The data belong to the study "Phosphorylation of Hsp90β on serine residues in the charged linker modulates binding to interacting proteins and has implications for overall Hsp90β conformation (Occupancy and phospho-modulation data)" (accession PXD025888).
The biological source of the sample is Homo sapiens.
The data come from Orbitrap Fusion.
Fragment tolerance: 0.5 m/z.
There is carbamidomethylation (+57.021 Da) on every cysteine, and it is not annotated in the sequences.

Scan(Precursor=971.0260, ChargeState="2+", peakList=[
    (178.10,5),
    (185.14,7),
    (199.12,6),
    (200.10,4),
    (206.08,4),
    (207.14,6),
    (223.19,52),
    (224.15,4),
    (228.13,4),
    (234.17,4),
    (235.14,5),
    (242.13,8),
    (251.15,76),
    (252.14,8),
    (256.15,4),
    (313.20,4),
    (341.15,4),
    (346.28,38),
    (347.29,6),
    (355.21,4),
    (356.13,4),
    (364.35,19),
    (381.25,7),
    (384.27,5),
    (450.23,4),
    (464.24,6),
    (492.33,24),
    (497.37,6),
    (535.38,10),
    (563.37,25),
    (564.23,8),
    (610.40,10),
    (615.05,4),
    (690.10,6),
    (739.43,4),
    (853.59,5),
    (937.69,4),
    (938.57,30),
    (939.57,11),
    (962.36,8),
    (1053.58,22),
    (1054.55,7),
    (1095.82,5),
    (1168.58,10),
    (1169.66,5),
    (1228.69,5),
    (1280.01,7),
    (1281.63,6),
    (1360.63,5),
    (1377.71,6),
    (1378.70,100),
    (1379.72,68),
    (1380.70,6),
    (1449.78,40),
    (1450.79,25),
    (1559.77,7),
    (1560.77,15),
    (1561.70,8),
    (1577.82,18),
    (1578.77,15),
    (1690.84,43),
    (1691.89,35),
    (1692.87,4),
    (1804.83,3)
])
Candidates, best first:
1) HLLQAPLDDAQEILQAR[Label:13C(6)15N(4)]: 99%
Chemical formula: C78[13C]6H139N21[15N]4O27 | Matched intensity: 85% | Backbone bonds with an ion: 14 of 16 | Protein match: Protein transport protein Sec23B (SEC23B, Q15437) | Taxon: Homo sapiens | Measured neutral mass: 1940.037 Da | Order not shown by the fragments: H1-L2, A10-Q11
Peak identities:
185.14  y1
256.15  y2
384.27  y3
497.37  y4
610.40  y5
739.43  y6
938.57  y8
1053.58  y9
1168.58  y10
1281.63  y11
1378.70  y12
690.10  y12 2+
1449.78  y13
1577.82  y14
1690.84  y15
251.15  b2
364.35  b3
492.33  b4
563.37  b5
1360.63  y12-H2O
1559.77  y14-H2O
1560.77  y14-NH3
234.17  b2-NH3
346.28  b3-H2O
223.19  a2
464.24  a4
535.38  a5
962.36  p-H2O 2+
564.23  b5 isotope
939.57  y8 isotope
1054.55  y9 isotope
1169.66  y10 isotope
1379.72  y12 isotope
1450.79  y13 isotope
1561.70  y14-NH3 isotope
1578.77  y14 isotope
1691.89  y15 isotope